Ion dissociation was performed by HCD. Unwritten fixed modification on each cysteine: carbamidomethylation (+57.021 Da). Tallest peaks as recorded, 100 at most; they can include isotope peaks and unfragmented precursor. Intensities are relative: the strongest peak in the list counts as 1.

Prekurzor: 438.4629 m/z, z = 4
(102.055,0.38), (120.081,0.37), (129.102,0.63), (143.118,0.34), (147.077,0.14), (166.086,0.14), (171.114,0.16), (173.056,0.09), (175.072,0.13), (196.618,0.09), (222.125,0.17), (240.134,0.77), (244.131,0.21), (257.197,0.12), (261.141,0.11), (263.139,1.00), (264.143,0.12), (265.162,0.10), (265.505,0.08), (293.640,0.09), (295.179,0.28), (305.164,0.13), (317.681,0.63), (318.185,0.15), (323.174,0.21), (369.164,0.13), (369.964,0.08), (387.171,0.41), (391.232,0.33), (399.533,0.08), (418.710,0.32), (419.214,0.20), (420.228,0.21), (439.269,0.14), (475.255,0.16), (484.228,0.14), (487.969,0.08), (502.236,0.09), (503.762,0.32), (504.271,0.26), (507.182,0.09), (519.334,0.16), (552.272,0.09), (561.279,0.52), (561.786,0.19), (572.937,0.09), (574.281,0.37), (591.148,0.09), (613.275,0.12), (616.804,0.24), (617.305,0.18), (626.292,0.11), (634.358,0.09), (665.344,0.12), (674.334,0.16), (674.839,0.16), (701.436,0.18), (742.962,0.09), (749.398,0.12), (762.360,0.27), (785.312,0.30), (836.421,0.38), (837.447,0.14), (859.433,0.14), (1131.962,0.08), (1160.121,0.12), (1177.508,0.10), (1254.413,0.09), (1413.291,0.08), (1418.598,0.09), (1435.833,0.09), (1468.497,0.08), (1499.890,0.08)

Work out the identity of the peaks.
166.086 → y1
263.139 → y2
391.232 → y3
519.334 → y4
634.358 → y5
317.681 → y5(2+)
749.398 → y6
836.421 → y7
418.710 → y7(2+)
475.255 → y8(2+)
503.762 → y9(2+)
561.279 → y10(2+)
674.334 → y12(2+)
552.272 → y10-H2O(2+)
616.804 → y11-H2O(2+)
240.134 → b2-NH3
120.081 → b2-H2O(2+)
387.171 → b3-NH3
484.228 → b4-NH3
613.275 → b5-NH3
785.312 → b7-NH3
143.118 → int(GL-CO)
171.114 → int(GL)
173.056 → int(DG)
244.131 → int(DK)
257.197 → int(KK)
502.236 → int(KM(+15.99)PE)
102.055 → immonium E
264.143 → y2+i
318.185 → y5(2+)+i
419.214 → y7(2+)+i
561.786 → y10(2+)+i
617.305 → y11-H2O(2+)+i
674.839 → y12(2+)+i

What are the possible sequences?
QKM(+15.99)PEDGLSDDKKPF, 99%

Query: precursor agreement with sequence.
theoretical_mz=438.4634; error=-1.1 ppm.

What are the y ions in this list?
y1, y2, y3, y4, y5, y6, y7, y8, y9, y10 and y12.

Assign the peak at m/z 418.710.
That peak, m/z 418.710, is y7(2+): the last 7 residues (SDDKKPF), charge 2+.